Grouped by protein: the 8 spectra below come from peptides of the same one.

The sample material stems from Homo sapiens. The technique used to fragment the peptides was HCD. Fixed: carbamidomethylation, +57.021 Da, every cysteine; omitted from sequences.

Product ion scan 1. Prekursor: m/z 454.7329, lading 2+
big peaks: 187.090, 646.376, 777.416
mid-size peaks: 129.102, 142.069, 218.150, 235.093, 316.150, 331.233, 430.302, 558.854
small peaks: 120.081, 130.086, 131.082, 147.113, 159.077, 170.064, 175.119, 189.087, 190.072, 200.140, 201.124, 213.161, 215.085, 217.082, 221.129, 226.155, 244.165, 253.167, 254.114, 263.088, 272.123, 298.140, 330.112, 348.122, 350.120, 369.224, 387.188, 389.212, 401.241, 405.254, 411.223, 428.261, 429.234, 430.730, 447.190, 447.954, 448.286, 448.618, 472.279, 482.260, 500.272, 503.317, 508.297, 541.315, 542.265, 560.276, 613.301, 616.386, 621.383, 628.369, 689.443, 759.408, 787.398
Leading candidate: MMSEVLAK
Estimated confidence: 0.99
Could also be: none
Ion assignments:
  646.376 y(6)
  777.416 y(7)
  235.093 a(2)
  316.150 int. SEV
  331.233 y(3)
  218.150 y(2)
  129.102 y(1)-H2O
  430.302 y(4)
  217.082 int. SE
  429.234 int. SEVL
  147.113 y(1)
  263.088 b(2)
  447.190 int. MSEV
  759.408 y(7)-H2O
  348.122 int. MSE
  130.086 y(1)-NH3
  330.112 int. MSE-H2O
  200.140 y(2)-H2O
  213.161 int. VL
  189.087 int. SE-CO
  628.369 y(6)-H2O
  201.124 y(2)-NH3
  389.212 y(7)^2
  350.120 b(3)
  298.140 int. SEV-H2O

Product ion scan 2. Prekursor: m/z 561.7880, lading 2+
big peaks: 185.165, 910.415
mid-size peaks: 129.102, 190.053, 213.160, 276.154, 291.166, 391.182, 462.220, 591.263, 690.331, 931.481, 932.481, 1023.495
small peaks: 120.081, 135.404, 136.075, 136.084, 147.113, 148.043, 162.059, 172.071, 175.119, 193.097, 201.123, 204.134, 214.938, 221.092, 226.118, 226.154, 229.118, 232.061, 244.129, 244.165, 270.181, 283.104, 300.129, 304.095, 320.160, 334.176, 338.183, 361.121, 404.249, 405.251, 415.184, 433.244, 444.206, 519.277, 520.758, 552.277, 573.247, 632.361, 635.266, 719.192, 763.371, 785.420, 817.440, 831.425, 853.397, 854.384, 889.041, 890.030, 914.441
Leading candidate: VLGYVEADKE
Estimated confidence: 0.99
Could also be: none
Ion assignments:
  910.415 y(8)
  185.165 a(2)
  213.160 b(2)
  690.331 y(6)
  462.220 y(4)
  591.263 y(5)
  1023.495 y(9)
  276.154 y(2)
  391.182 y(3)
  270.181 b(3)
  244.129 int. DK
  136.075 immonium Y
  320.160 int. GYV
  405.251 a(4)
  853.397 y(7)
  573.247 y(5)-H2O
  229.118 int. VE
  193.097 int. GY-CO
  221.092 int. GY
  334.176 int. LGY
  415.184 int. VEAD
  433.244 b(4)
  444.206 y(4)-H2O
  201.123 int. VE-CO

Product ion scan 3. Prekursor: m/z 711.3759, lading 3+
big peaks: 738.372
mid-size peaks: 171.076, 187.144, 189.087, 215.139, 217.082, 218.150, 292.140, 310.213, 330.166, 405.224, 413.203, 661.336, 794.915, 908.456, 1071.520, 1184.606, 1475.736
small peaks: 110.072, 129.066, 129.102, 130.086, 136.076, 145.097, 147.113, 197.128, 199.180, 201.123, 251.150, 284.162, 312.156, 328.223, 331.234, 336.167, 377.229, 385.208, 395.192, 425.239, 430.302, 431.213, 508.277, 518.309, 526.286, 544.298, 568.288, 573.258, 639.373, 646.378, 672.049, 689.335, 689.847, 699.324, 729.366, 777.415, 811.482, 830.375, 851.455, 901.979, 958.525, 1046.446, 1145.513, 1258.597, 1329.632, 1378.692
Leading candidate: TDLTLLPGHLYMMSEVLAK
Estimated confidence: 0.99
Could also be: none
Ion assignments:
  738.372 y(13)^2
  217.082 b(2)
  1071.520 y(9)
  794.915 y(14)^2
  215.139 int. LT
  413.203 b(4)-H2O
  1475.736 y(13)
  1184.606 y(10)
  661.336 y(11)^2
  292.140 int. PGH
  330.166 b(3)
  189.087 a(2)
  218.150 y(2)
  405.224 int. LPGH
  908.456 y(8)
  310.213 int. LTL-H2O
  187.144 int. LT-CO
  901.979 y(16)^2
  110.072 immonium H
  777.415 y(7)
  331.234 y(3)
  431.213 b(4)
  526.286 b(5)-H2O
  147.113 y(1)
  129.102 y(1)-H2O
  312.156 b(3)-H2O
  646.378 y(6)
  568.288 int. PGHLY
  430.302 y(4)
  197.128 int. LT-H2O
  851.455 y(15)^2
  328.223 int. LTL
  729.366 y(13)-H2O^2
  689.847 y(12)^2
  130.086 y(1)-NH3
  958.525 y(17)^2
  251.150 int. HL
  699.324 int. PGHLYM
  544.298 b(5)
  136.076 immonium Y
  1378.692 y(12)
  201.123 y(2)-NH3
  639.373 b(6)-H2O

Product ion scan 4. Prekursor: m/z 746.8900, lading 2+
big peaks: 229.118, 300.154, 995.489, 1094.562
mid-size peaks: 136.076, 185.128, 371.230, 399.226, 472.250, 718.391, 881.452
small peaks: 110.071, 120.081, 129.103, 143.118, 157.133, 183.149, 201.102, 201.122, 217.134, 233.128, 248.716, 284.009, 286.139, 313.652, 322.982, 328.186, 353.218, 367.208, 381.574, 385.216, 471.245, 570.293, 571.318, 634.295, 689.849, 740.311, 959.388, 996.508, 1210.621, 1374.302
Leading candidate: LDAVVNYFVSHTK
Estimated confidence: 0.99
Could also be: none
Ion assignments:
  300.154 b(3)
  1094.562 y(9)
  995.489 y(8)
  229.118 b(2)
  371.230 a(4)
  718.391 y(6)
  399.226 b(4)
  881.452 y(7)
  136.076 immonium Y
  472.250 y(4)
  571.318 y(5)
  129.103 y(1)-H2O
  385.216 y(3)
  201.122 a(2)
  120.081 immonium F
  367.208 y(3)-H2O
  286.139 int. DAV
  110.071 immonium H

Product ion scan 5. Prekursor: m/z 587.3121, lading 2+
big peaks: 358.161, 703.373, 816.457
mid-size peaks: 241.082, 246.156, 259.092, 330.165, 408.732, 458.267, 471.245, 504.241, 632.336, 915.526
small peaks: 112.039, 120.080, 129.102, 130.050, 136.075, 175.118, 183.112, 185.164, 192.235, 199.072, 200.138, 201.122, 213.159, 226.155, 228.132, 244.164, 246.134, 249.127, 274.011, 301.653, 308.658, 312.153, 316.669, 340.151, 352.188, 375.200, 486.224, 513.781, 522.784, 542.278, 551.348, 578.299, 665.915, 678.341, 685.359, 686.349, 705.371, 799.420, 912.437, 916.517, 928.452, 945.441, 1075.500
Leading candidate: (+42.01)-SEVLAKEEAR
Estimated confidence: 0.99
Could also be: none
Ion assignments:
  703.373 y(6)
  816.457 y(7)
  358.161 b(3)
  241.082 b(2)-H2O
  632.336 y(5)
  246.156 y(2)
  259.092 b(2)
  504.241 y(4)
  458.267 y(8)^2
  408.732 y(7)^2
  330.165 a(3)
  471.245 b(4)
  915.526 y(8)
  130.050 b(1)
  375.200 y(3)
  175.118 y(1)
  578.299 precursor-H2O^2
  522.784 y(9)^2
  352.188 y(6)^2
  340.151 b(3)-H2O
  200.138 int. AK
  316.669 y(5)^2
  542.278 b(5)
  799.420 b(7)
  686.349 y(6)-NH3
  685.359 y(6)-H2O
  513.781 y(9)-H2O^2
  185.164 int. VL-CO
  213.159 int. VL

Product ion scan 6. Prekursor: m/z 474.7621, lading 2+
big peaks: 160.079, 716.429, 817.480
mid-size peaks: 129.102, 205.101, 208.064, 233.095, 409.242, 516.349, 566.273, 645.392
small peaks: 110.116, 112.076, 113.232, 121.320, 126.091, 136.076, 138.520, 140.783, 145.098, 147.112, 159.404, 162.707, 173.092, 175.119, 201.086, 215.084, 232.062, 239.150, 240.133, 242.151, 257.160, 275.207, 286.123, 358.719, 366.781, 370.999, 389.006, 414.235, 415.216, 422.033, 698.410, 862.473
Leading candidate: MTAELQKK
Estimated confidence: 0.99
Could also be: none
Ion assignments:
  716.429 y(6)
  817.480 y(7)
  205.101 a(2)
  516.349 y(4)
  645.392 y(5)
  129.102 y(1)-H2O
  409.242 y(7)^2
  233.095 b(2)
  173.092 int. TA
  275.207 y(2)
  201.086 int. AE
  358.719 y(6)^2
  215.084 b(2)-H2O
  242.151 int. LQ
  286.123 b(3)-H2O
  147.112 y(1)
  415.216 int. TAEL
  257.160 int. QK
  145.098 int. TA-CO

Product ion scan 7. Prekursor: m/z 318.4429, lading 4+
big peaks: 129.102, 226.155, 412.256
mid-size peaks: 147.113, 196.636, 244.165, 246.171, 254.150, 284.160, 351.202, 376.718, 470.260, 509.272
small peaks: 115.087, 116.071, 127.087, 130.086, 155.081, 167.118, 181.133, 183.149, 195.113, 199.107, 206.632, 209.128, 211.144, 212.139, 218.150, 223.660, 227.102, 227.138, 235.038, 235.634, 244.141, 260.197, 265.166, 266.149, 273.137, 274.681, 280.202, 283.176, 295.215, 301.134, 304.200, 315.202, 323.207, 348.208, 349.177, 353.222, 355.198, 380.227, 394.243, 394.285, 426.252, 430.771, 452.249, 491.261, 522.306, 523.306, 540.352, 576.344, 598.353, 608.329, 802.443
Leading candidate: PKPPVGPKPEPK
Estimated confidence: 0.99
Could also be: none
Ion assignments:
  129.102 y(1)-H2O
  226.155 b(2)
  244.165 y(2)
  376.718 y(7)^2
  351.202 int. PPVG
  470.260 y(4)
  254.150 int. PVG
  147.113 y(1)
  130.086 y(1)-NH3
  323.207 b(3)
  355.198 y(3)-H2O
  283.176 int. GPK
  598.353 y(5)
  235.634 y(4)^2
  523.306 y(10)^2
  426.252 y(8)^2
  452.249 y(4)-H2O
  380.227 int. GPKP
  295.215 a(3)
  209.128 b(2)-NH3
  227.138 y(2)-NH3
  348.208 y(6)^2

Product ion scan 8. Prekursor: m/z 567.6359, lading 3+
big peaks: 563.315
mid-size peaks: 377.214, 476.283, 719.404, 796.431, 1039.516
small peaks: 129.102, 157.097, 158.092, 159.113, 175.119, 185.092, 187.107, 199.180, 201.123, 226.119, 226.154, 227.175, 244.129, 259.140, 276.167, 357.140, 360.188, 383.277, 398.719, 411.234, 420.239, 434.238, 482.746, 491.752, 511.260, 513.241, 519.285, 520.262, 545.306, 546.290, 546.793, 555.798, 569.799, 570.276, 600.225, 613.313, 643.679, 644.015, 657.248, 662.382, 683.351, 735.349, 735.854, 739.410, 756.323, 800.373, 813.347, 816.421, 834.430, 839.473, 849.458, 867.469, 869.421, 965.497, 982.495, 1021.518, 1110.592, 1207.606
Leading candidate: LLRPSGDGADGVSVTTR
Estimated confidence: 0.99
Could also be: none
Ion assignments:
  563.315 y(5)
  1039.516 b(11)
  796.431 b(8)
  719.404 y(7)
  377.214 y(3)
  476.283 y(4)
  834.430 y(8)
  739.410 b(7)
  982.495 b(10)
  383.277 b(3)
  867.469 b(9)
  129.102 int. GV-CO
  662.382 y(6)
  520.262 b(11)^2
  175.119 y(1)
  199.180 a(2)
  839.473 a(9)
  159.113 int. VS-CO
  434.238 b(9)^2
  398.719 b(8)^2
  226.119 int. GVS-H2O
  491.752 b(10)^2
  360.188 y(3)-NH3
  187.107 int. VS
  276.167 y(2)
  569.799 b(12)^2
  259.140 y(2)-NH3
  511.260 b(11)-H2O^2
  157.097 int. GV
  545.306 y(5)-H2O
  546.290 y(5)-NH3
  482.746 b(10)-H2O^2
  201.123 int. VT
  357.140 int. PSGD
  227.175 b(2)
  849.458 b(9)-H2O
  185.092 int. PS
  816.421 y(8)-H2O
  1207.606 b(13)-H2O
  244.129 int. GVS
  613.313 b(13)^2
  158.092 y(1)-NH3

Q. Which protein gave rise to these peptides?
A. Signal-transducing adaptor protein 2 (STAP2, Q9UGK3).

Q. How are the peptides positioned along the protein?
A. TDLTLLPGHLYMMSEVLAK (123-141), MMSEVLAK (134-141), SEVLAKEEAR (136-145), LLRPSGDGADGVSVTTR (176-192), LDAVVNYFVSHTK (226-238), VLGYVEADKE (253-262), PKPPVGPKPEPK (349-360), MTAELQKK (387-394).

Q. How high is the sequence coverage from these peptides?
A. The peptides include 83 of the 403 residues of the protein (21%).